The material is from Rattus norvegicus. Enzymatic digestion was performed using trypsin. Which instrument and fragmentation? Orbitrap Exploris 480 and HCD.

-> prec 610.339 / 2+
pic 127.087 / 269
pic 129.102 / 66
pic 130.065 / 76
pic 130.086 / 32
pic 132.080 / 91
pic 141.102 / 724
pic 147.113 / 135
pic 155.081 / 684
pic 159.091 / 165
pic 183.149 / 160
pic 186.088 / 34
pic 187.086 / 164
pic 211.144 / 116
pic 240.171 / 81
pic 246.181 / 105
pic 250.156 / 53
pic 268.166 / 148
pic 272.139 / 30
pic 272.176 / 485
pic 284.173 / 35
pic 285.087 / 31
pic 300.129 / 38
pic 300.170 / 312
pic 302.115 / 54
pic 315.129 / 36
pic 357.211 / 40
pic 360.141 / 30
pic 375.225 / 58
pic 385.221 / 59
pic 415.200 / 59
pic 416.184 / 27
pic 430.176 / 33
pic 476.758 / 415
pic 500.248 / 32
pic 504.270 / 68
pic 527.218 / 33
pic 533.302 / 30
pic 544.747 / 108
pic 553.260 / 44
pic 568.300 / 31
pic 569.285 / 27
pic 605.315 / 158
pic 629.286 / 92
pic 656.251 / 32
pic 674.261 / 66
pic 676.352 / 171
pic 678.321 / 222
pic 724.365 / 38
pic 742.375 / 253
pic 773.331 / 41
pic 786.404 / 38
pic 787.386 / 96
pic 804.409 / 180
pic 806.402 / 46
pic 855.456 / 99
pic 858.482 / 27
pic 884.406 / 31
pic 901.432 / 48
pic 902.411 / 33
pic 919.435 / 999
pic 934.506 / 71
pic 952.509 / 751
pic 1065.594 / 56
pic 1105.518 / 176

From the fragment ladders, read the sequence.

Precursor m/z 610.339, charge 2+, neutral mass 1218.663 Da.

From a start of water plus a proton (19.018), the y ions read from the C-terminal end:
y1 147.113: +128.095 = K
y2 284.173: +137.060 = H
y3 385.221: +101.048 = T
y4 500.248: +115.027 = D
y5 629.286: +129.038 = E
y6 742.375: +113.089 = L/I
y7 855.456: +113.081 = L/I
y8 952.509: +97.053 = P
y9 1065.594: +113.085 = L/I
Gap from the last y ion to MH+: 154.08 = a gap that fits G + P (order open)

Stepping through the b ions from the N-terminus, beginning from a proton (1.007):
b2 155.081: +154.074 = a gap that fits G + P (order open)
b3 268.166: +113.085 = L/I

So far the sequence reads [154.074]LPLLEDTHK, with masses in place of the unread parts. Read L as L or I.

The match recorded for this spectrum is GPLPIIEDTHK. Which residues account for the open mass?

Gap 154.074 -> GP (154.074)
Calculated mass 1218.661 Da; observed 1218.663 Da.

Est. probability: 99%
Explained peaks: a2 = 127.087, y1-H2O = 129.102, y1-NH3 = 130.086, y1 = 147.113, b2 = 155.081, a3 = 240.171, b3-H2O = 250.156, b3 = 268.166, y2 = 284.173, y3 = 385.221, y8^2 = 476.758, y4 = 500.248, y9^2 = 533.302, int. PIIED = 568.300, y5 = 629.286, y6-H2O = 724.365, y6 = 742.375, y7 = 855.456, y8-H2O = 934.506, y8 = 952.509, y9 = 1065.594
Likely interfering peptide: LWDQATEEVK [z=2] - y2 = 246.181, b2 = 300.170, y3 = 375.225, b3 = 415.200, y4 = 504.270, y5 = 605.315, y6 = 676.352, y7 = 804.409, y8 = 919.435, y9 = 1105.518